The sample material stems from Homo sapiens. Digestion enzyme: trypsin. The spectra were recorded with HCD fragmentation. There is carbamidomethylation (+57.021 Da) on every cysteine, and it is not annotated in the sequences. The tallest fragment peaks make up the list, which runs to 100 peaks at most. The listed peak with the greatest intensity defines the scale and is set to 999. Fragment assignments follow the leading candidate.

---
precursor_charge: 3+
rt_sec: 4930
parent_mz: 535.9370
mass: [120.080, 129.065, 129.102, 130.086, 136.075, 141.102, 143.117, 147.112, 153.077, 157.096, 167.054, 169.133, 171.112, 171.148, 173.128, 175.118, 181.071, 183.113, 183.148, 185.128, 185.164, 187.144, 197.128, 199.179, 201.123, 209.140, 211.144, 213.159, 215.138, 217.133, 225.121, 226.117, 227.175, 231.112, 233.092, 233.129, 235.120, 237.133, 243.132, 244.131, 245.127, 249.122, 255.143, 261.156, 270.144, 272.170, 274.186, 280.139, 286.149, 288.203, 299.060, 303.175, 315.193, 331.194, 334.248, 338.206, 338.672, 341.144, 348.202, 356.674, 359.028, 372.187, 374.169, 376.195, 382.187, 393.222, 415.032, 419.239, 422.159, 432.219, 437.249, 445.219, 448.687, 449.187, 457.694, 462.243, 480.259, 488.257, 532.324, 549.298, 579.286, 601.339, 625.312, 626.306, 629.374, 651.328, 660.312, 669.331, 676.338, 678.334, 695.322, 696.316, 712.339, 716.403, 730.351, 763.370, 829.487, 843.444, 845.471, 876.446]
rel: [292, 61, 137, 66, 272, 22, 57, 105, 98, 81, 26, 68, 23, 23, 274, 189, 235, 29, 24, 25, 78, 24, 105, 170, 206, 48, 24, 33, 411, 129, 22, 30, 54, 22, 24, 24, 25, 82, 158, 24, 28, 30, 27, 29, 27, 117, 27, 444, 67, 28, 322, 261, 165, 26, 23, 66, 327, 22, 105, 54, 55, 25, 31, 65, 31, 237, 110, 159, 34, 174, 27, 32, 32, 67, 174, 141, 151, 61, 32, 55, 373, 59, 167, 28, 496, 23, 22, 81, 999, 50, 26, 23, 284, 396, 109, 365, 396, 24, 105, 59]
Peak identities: 175.118: y1, 303.175: y2, 432.219: y3, 579.286: y4, 676.338: y5, 338.672: y5++, 763.370: y6, 382.187: y6++, 876.446: y7, 181.071: b1, 280.139: b2, 393.222: b3, 480.259: b4, 730.351: b6, 286.149: y2-NH3, 462.243: b4-H2O, 625.312: b5-H2O, 712.339: b6-H2O, 356.674: b6-H2O++, 153.077: a1, 173.128: internal IS-CO, 183.113: internal IS-H2O, 185.164: internal VI-CO, 201.123: internal IS, 213.159: internal VI, 217.133: internal PF-CO, 245.127: internal PF, 374.169: internal PFE, 120.080: F immonium, 136.075: Y immonium
Sequence: [Carbamyl]-HVISYSLSPFEQR, firm
Mods: carbamylation on the N-terminus; Formula: C72H108N20O22; Bond coverage: 11 of 12